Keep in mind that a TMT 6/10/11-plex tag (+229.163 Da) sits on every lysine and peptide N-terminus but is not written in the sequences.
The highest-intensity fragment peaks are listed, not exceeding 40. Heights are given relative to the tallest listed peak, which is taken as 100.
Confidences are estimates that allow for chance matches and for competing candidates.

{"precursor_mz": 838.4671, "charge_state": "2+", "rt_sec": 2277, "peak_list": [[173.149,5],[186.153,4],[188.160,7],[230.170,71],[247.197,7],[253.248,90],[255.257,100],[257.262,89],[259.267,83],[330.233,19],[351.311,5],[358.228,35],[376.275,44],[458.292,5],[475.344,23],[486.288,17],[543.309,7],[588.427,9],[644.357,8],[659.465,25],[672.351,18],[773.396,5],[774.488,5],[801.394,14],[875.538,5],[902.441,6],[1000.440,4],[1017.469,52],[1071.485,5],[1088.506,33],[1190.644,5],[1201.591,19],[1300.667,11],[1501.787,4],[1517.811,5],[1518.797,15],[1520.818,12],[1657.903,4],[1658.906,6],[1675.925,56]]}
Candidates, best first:
  QQGEETDAIVK	0.99
Theoretical neutral mass: 1674.9194 Da
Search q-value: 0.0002
Measured neutral mass: 1674.920 Da
Identified fragments:
whole tag	230.17
a1	330.23
b1	358.23
y1	376.28
a2	458.29
y2	475.34
b2	486.29
b3	543.31
y3	588.43
a4	644.36
y4	659.47
b4	672.35
a5	773.40
y5	774.49
b5	801.39
y6	875.54
b6	902.44
b7-NH3	1000.44
b7	1017.47
b8-NH3	1071.49
b8	1088.51
y9	1190.64
b9	1201.59
b10	1300.67
p	1675.93

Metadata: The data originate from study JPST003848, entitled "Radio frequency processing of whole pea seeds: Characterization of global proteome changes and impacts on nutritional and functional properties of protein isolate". organism=Lathyrus oleraceus subsp. oleraceus. The sample: material: seed protein isolate. Protein digestion was performed with trypsin. MS used: Q Exactive.